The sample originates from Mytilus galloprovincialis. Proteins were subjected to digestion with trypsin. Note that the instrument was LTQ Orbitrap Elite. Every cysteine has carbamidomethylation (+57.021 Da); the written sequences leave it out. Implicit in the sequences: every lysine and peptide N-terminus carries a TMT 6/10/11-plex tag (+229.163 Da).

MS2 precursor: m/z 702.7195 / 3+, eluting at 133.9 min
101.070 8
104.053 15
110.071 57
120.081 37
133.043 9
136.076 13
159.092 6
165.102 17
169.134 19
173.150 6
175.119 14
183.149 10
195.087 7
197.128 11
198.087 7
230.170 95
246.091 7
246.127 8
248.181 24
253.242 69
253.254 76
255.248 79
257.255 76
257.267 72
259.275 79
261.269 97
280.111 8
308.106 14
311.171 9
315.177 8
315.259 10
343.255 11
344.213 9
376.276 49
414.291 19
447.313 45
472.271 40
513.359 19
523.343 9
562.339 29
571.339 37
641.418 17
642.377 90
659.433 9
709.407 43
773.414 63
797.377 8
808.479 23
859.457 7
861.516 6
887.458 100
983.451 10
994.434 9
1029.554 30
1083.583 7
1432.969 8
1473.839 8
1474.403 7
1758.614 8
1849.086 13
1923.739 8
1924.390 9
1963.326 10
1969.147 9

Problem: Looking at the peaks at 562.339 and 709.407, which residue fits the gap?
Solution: Gap: 147.068 | Match: phenylalanine (F) | Residue mass: 147.068

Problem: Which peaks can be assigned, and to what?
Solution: imm Q at 101.07, imm M at 104.05, imm F at 120.08, intact tag at 230.17, int NPV at 311.17, b1 at 344.21, y1 at 376.28, y2 at 447.31, b2 at 472.27, y3 at 562.34, b3 at 571.34, b4 at 642.38, y4 at 709.41, b5 at 773.41, y5 at 808.48, b6 at 887.46, b8 at 1083.58

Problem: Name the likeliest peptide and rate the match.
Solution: NQVAMNPVNTVFDAK [0.99]

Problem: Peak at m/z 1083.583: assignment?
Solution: m/z 1083.583 = b8; the first 8 residues (NQVAMNPV), charge 1+.

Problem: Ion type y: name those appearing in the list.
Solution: y1, y2, y3, y4 and y5.